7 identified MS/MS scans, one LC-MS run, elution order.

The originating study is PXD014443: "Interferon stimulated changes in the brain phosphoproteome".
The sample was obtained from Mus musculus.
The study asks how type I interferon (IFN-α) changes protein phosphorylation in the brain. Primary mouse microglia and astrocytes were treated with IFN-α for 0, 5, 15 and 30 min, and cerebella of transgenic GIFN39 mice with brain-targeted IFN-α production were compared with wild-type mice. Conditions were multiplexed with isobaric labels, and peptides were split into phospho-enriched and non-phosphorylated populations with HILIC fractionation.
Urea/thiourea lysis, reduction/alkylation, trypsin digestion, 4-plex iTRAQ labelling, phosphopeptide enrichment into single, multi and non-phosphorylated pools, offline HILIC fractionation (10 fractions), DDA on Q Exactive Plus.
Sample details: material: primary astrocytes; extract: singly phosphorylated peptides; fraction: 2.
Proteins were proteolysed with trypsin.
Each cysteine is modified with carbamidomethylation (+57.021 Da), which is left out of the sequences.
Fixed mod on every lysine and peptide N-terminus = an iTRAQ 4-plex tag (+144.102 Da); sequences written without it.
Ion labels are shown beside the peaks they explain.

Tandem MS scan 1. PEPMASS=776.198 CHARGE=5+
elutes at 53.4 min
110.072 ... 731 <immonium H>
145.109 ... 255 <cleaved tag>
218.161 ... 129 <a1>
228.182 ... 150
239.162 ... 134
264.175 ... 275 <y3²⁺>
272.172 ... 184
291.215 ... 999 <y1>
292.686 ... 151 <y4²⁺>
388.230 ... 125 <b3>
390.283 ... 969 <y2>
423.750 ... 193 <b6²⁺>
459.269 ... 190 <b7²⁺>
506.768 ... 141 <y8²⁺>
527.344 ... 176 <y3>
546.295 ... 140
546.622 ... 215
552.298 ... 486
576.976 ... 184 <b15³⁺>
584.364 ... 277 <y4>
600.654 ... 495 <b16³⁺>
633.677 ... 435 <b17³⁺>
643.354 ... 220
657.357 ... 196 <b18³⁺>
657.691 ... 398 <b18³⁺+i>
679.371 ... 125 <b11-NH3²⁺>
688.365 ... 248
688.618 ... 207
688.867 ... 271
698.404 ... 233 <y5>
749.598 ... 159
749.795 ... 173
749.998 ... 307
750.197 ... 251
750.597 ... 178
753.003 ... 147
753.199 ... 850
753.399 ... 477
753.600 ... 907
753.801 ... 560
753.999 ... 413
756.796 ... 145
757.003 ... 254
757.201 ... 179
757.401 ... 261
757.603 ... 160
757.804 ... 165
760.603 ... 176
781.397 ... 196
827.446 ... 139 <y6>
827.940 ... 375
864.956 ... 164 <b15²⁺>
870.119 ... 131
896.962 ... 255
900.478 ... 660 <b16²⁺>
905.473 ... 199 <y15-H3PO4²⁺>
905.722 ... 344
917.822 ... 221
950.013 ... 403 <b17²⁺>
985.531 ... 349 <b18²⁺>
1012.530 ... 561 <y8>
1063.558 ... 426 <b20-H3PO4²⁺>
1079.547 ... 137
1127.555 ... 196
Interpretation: TAAKGEATAERPGEAAVASS(+79.97)PSKANGQENGHVK, probability 0.90 or TAAKGEATAERPGEAAVAS(+79.97)SPSKANGQENGHVK, probability 0.05
Chemical formula: C148[13C]12H267N48[15N]4O57P
Order taken from the database: T1-A3, K4-E6, T8-A15, S19-N25, G26-Q27

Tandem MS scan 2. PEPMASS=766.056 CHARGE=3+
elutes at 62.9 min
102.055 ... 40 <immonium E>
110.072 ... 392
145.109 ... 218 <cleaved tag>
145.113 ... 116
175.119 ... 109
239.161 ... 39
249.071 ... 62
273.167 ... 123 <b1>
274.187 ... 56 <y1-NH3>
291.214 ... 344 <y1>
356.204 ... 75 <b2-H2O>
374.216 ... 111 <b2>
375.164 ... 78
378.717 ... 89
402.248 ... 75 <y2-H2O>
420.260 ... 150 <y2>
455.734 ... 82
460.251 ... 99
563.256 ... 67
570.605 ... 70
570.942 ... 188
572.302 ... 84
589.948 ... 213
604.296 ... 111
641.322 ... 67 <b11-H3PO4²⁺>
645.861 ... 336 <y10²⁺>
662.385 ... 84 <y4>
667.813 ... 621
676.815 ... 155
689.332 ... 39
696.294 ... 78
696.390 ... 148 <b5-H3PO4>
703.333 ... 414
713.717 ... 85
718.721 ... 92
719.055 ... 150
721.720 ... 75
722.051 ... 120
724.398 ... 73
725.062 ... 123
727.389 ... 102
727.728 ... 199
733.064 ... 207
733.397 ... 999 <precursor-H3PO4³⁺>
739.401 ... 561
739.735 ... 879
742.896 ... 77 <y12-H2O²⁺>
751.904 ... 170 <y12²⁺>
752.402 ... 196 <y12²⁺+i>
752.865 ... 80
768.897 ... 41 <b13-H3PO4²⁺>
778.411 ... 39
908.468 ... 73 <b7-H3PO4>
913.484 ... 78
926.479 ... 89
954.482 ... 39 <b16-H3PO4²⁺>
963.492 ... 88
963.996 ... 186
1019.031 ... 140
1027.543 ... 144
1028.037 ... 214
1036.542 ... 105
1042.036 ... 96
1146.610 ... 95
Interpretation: QTPRS(+79.97)PDSTANVRIEEK, probability 0.90 or QT(+79.97)PRSPDSTANVRIEEK, probability 0.05
Chemical formula: C87[13C]6H159N28[15N]2O35P
Order taken from the database: P3-S5, P6-D7, S8-R13, I14-E15

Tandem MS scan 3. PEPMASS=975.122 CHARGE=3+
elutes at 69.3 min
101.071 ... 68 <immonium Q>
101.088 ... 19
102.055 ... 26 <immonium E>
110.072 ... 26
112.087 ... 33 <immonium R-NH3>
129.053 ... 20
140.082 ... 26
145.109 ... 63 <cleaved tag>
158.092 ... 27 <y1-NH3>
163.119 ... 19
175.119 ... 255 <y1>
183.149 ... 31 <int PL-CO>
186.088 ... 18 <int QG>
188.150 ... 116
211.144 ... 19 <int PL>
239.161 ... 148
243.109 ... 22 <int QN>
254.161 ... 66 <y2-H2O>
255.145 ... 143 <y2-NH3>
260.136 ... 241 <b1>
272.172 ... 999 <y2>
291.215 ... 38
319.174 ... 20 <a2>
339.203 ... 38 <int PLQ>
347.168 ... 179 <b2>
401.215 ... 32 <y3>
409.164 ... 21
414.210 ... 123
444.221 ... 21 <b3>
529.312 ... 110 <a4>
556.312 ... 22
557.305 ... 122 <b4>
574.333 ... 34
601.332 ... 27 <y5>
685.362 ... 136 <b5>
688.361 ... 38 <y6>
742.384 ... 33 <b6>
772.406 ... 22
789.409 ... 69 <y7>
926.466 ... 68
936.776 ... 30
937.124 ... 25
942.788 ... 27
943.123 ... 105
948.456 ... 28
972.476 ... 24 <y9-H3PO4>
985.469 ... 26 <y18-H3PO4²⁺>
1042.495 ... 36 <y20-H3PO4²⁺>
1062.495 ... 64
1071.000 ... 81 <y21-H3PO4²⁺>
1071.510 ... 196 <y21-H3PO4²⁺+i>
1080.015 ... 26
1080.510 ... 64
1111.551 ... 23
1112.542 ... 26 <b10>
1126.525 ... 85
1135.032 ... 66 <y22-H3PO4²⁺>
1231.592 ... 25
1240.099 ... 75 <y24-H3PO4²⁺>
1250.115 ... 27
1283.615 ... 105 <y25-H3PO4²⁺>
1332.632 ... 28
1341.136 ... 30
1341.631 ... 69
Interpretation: DSPLQGGGQQNSQAGQRNS(+79.97)TSSIEPR, probability 0.85 or DSPLQGGGQQNS(+79.97)QAGQRNSTSSIEPR, probability 0.15
Chemical formula: C110[13C]3H188N40[15N]O48P
Order taken from the database: G7-Q10, N11-S19, S22-I23

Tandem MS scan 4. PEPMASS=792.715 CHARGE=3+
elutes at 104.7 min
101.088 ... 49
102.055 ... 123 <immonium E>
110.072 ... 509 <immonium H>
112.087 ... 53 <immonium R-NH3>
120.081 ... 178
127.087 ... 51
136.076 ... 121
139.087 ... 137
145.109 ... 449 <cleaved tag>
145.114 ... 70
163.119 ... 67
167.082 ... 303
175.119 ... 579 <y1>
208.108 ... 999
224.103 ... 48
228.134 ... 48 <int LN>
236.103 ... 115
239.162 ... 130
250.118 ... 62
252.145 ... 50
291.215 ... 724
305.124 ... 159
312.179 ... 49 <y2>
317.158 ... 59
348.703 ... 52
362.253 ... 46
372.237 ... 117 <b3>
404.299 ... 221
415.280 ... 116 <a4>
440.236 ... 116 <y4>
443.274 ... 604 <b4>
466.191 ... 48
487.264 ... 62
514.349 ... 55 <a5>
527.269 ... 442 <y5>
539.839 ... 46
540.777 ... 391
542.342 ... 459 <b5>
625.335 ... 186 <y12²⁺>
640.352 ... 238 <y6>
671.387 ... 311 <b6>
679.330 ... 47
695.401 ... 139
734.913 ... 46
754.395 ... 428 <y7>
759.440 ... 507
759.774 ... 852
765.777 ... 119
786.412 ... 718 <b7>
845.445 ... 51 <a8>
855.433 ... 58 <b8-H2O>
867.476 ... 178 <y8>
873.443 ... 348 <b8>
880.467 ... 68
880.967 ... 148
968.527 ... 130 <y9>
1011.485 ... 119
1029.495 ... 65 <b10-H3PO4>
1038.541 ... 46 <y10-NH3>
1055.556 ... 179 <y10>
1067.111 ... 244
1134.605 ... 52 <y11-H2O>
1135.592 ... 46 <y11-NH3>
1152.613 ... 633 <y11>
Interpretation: LGGAVEDSSS(+79.97)PPSTLNLSGAHR, probability 0.90 or LGGAVEDSS(+79.97)SPPSTLNLSGAHR, probability 0.10
Chemical formula: C93[13C]3H159N29[15N]O38P
Order taken from the database: L1-G3, S9-S10, G19-A20

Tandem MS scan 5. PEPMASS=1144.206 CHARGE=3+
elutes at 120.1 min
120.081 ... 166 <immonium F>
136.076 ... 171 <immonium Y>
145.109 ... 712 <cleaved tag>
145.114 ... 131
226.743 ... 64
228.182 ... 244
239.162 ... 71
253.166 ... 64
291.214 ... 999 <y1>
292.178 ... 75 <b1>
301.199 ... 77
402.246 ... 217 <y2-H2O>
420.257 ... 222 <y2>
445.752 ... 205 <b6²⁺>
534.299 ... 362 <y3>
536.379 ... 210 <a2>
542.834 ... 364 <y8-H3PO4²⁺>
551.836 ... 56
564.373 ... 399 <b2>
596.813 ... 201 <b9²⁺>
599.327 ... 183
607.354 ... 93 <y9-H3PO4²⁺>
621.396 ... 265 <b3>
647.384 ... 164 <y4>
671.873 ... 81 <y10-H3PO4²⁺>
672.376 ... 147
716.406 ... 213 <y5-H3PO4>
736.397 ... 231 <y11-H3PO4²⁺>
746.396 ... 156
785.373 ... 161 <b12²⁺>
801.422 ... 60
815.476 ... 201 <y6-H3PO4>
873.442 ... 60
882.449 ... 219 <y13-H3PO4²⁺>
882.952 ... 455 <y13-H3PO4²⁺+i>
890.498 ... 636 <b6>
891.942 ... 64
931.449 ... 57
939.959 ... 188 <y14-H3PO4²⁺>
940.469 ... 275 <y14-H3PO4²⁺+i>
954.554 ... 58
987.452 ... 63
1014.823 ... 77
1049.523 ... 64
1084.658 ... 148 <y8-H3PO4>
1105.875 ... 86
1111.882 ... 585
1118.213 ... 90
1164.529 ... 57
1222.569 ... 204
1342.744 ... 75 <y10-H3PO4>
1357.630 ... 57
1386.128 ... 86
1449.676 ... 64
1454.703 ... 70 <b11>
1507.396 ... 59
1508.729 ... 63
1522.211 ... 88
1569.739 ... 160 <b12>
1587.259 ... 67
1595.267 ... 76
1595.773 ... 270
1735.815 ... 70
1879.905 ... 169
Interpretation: FKGPGDTSNFDDYEEEEIRVS(+79.97)INEK, probability 0.99
Chemical formula: C138[13C]9H225N35[15N]3O54P
Order taken from the database: P4-D6, T7-N9, F10-D11, Y13-S21

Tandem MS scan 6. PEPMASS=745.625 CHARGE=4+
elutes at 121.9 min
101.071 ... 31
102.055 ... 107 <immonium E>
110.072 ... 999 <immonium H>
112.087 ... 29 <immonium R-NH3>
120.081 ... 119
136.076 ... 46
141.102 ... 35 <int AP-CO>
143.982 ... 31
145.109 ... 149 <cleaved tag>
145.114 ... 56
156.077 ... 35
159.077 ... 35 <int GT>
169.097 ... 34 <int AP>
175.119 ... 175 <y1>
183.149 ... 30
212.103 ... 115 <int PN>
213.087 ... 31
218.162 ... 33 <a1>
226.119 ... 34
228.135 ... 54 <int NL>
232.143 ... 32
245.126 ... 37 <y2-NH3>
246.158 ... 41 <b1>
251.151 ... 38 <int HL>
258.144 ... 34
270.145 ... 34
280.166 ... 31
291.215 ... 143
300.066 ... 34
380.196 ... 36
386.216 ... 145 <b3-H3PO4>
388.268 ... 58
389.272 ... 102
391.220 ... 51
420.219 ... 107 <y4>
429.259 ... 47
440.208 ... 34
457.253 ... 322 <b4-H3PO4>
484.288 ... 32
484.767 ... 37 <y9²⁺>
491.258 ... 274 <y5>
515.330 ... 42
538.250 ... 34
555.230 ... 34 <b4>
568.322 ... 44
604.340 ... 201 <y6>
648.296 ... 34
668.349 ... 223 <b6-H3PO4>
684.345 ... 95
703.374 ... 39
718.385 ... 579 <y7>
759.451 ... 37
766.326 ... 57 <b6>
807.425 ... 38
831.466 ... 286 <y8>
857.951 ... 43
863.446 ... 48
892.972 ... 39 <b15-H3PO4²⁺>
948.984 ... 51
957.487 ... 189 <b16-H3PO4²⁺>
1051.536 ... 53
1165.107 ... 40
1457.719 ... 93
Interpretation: TAS(+79.97)APNLAETEKETAEHLNLAGTSR, probability 0.95
Chemical formula: C116[13C]6H204N35[15N]2O47P
Order taken from the database: A2-A4, P5-N6, L7-E16, G22-S24

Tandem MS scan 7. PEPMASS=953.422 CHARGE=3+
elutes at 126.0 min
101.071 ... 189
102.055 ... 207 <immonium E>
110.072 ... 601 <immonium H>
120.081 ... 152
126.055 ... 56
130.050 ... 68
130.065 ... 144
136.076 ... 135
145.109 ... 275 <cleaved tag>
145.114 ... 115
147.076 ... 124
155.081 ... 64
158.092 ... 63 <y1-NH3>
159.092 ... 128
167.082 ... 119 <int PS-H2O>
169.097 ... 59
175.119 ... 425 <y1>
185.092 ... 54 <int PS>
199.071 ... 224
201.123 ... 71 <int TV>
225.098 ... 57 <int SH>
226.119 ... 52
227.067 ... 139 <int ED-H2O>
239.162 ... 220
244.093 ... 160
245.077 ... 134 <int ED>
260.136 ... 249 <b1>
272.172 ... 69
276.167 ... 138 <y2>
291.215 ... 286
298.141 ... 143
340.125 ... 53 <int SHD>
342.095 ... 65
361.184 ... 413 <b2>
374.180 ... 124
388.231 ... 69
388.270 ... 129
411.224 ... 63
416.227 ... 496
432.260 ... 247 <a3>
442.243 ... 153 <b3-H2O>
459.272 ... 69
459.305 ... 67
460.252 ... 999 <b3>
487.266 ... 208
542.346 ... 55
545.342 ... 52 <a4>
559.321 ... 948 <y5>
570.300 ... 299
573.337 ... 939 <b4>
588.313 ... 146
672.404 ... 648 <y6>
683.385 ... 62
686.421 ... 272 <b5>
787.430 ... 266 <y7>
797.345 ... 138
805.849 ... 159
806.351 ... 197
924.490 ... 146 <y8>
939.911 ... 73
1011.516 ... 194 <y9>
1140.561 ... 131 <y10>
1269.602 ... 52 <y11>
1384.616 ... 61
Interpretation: DTVIIVS(+79.97)EPS(+79.97)EDEESHDLPSVTR, probability 0.99
Chemical formula: C111[13C]3H186N29[15N]O51P2
Order taken from the database: V6-D12, P19-V21